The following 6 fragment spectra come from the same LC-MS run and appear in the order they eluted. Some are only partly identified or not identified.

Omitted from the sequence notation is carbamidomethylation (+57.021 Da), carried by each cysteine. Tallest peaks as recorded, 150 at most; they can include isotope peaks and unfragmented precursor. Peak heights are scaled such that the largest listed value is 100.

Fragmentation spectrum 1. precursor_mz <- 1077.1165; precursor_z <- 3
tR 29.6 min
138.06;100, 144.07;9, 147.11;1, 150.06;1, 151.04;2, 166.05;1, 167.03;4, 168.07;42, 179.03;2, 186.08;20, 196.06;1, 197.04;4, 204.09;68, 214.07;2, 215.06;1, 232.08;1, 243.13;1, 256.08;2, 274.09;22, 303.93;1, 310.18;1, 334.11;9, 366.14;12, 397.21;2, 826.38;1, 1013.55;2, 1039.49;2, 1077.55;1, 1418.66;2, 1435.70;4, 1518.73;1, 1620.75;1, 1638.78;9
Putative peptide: IEFNHNANVSYK carrying about 1793 Da of N-glycan of unsettled composition, taking the precursor as the M+1 isotope peak
Probability correct: 90%
What each peak is: 138.06: oxonium HexNAc fragment; 204.09: oxonium HexNAc; 168.07: oxonium HexNAc-2H2O; 274.09: oxonium NeuAc-H2O; 186.08: oxonium HexNAc-H2O; 366.14: oxonium HexHexNAc; 144.07: oxonium HexNAc fragment; 1638.78: Y1; 1435.70: Y0; 397.21: y3; 1039.49: b9; 310.18: y2; 826.38: b7; 243.13: b2; 147.11: y1

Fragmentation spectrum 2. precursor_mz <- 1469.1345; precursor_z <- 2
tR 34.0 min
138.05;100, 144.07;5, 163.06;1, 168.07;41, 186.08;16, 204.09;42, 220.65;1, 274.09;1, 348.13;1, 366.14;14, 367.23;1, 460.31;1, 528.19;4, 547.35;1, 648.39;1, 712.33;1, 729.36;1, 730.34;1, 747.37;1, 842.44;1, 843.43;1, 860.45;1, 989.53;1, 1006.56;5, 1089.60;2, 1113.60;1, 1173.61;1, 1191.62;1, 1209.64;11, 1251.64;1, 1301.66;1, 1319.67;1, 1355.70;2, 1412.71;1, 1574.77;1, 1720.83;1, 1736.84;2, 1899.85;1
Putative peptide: none found

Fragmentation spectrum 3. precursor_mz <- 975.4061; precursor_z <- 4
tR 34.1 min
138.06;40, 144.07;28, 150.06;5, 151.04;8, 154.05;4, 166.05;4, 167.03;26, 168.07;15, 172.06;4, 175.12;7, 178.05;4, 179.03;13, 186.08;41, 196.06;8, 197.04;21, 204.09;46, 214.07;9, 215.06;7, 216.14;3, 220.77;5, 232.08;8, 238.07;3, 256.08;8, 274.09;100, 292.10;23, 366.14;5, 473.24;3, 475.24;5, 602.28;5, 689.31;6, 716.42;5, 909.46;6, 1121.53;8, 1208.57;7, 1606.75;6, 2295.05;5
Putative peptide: GASKEESPATESPDTGLYYHR and O-linked sugar of composition HexNAc2Hex2NeuAc3 (+1603.551 Da), position not fixed by the fragments
Probability correct: 90%
What each peak is: 274.09: oxonium NeuAc-H2O; 204.09: oxonium HexNAc; 186.08: oxonium HexNAc-H2O; 138.06: oxonium HexNAc fragment; 144.07: oxonium HexNAc fragment; 292.10: oxonium NeuAc; 168.07: oxonium HexNAc-2H2O; 1121.53: y9; 1208.57: y10; 175.12: y1; 1606.75: y14; 909.46: y7; 689.31: b7; 2295.05: Y0; 366.14: oxonium HexHexNAc; 475.24: y3; 602.28: b6; 216.14: int SK; 473.24: b5

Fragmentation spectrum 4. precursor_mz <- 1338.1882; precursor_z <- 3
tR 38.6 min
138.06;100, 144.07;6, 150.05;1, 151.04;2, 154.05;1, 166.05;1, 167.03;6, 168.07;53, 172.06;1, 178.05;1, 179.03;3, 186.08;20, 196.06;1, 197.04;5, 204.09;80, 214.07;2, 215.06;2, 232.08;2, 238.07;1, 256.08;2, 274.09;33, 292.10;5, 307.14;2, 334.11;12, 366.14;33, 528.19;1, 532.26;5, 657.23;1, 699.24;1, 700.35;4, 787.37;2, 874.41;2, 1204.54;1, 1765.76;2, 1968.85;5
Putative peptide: LSCN(+2245.80)SSGWSSPAPQCK isolated at M+1
Probability correct: 90%
PTMs: an N-glycan of composition HexNAc5Hex4NeuAc2 on N4
Order not shown by the fragments: L1-W8, P11-A12, P13-Q14, C15-K16
What each peak is: 138.06: oxonium HexNAc fragment; 204.09: oxonium HexNAc; 168.07: oxonium HexNAc-2H2O; 366.14: oxonium HexHexNAc; 274.09: oxonium NeuAc-H2O; 186.08: oxonium HexNAc-H2O; 144.07: oxonium HexNAc fragment; 532.26: y4; 292.10: oxonium NeuAc; 1968.85: Y1; 700.35: y6; 307.14: y2; 874.41: y8; 787.37: y7; 1765.76: Y0

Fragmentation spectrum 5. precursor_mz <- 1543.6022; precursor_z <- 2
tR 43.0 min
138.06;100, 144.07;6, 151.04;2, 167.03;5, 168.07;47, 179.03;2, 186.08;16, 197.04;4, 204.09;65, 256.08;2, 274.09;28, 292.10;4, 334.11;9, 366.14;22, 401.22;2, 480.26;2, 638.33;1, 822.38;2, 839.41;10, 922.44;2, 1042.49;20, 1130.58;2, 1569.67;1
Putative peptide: SN(+2245.80)GTWFK isolated at M+1
Probability correct: 90%
PTMs: an N-glycan of composition HexNAc5Hex4NeuAc2 on N2
Order not shown by the fragments: S1-N2, G3-T4, W5-K7
What each peak is: 138.06: oxonium HexNAc fragment; 204.09: oxonium HexNAc; 168.07: oxonium HexNAc-2H2O; 274.09: oxonium NeuAc-H2O; 366.14: oxonium HexHexNAc; 1042.49: Y1; 186.08: oxonium HexNAc-H2O; 839.41: Y0; 144.07: oxonium HexNAc fragment; 292.10: oxonium NeuAc; 480.26: y3; 1569.67: Y4; 638.33: y5

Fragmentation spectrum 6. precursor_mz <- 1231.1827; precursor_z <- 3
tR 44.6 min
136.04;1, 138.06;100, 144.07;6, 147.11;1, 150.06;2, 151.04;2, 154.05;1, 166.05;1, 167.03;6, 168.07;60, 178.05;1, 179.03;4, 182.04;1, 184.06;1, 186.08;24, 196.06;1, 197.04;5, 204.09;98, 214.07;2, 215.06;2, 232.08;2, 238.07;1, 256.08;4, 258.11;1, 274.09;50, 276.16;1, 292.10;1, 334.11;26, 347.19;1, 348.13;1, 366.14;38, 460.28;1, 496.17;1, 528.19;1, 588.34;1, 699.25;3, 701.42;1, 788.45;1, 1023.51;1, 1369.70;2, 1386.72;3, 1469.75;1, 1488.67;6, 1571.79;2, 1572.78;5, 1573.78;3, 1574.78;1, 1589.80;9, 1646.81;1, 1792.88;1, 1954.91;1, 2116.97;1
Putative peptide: none found

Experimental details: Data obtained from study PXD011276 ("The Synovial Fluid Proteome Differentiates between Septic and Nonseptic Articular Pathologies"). organism=Equus caballus. Experimental condition: material: synovial fluid; health: healthy; collection: post mortem, abattoir; extract: ProteoMiner low-abundance protein enrichment, on-bead tryptic digest. Digested with trypsin. MS/MS acquired on Q Exactive.